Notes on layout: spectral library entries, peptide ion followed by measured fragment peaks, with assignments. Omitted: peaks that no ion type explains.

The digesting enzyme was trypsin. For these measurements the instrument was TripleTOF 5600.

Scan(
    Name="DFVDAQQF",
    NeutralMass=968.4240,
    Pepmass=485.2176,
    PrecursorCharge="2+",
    masses=[166.085, 235.104, 263.103, 276.135, 277.120, 286.142, 362.174, 476.217, 477.199, 548.242, 676.281, 707.335, 804.347],
    heights=[24, 100, 44, 35, 39, 21, 31, 16, 34, 15, 20, 10, 16],
    assignment=["y1", "a2", "b2", "y2-H2O", "y2-NH3", "internal VDA", "b3", "precursor-H2O++", "b4", "b5", "b6", "y6", "b7"]
)
Confidence in the match: 0.99

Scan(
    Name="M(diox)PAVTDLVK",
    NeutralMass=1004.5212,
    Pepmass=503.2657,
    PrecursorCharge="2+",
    masses=[147.112, 233.094, 261.088, 332.129, 359.267, 421.747, 431.189, 575.333, 647.282, 674.417, 745.434, 1005.520],
    heights=[11, 57, 38, 35, 15, 15, 15, 43, 8, 38, 23, 100],
    assignment=["y1", "a2", "b2", "b3", "y3", "y8++", "b4", "y5", "b6", "y6", "y7", "precursor"]
)
Confidence in the match: 0.90